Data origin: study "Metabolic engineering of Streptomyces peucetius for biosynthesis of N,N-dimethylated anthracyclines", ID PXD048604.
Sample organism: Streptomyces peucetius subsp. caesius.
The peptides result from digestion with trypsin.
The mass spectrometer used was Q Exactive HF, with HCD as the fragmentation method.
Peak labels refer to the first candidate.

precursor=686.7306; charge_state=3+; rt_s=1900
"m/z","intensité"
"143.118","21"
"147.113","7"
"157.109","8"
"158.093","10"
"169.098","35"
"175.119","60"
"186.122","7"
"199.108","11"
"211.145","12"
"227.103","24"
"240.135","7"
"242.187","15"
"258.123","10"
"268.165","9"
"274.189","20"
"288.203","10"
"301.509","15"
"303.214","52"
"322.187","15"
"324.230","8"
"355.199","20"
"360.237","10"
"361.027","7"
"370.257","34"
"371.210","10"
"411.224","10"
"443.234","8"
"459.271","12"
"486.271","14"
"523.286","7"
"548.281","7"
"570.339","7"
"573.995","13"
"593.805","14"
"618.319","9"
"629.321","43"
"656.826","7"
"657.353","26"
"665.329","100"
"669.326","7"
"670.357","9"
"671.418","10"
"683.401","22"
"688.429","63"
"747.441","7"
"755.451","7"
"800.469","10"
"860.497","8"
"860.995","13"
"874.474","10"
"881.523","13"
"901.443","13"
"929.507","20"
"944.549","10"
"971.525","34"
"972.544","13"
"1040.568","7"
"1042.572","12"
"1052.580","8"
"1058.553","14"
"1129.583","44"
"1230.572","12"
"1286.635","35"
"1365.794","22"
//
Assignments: 143.118 a2, 157.109 y1-H2O, 158.093 y1-NH3, 175.119 y1, 240.135 int(APA), 268.165 b3, 303.214 y2, 324.230 int(PLL), 355.199 int(PEK), 486.271 y8²⁺, 523.286 int(PAPEK), 669.326 int(PAAK(+57.02)ED), 683.401 y12²⁺, 747.441 y13²⁺, 860.497 y15²⁺, 860.995 y15²⁺ M+1, 874.474 y7, 944.549 y17²⁺, 971.525 y8, 1042.572 y9, 1365.794 y12
Best hit: GLPAPEKPLLAPAAK(+57.02)EDKR
Chance of being right: 45%
Other possibilities: GLPAPEKPLLAPAAKE(+57.02)DKR (prob. 10%); GLPAPEKPLLAPAAKEDK(+57.02)R (prob. 10%); GLPAPEKPLLAPAAKED(+57.02)KR (prob. 5%); other (prob. 30%)
Neutral mass: 2057.170 Da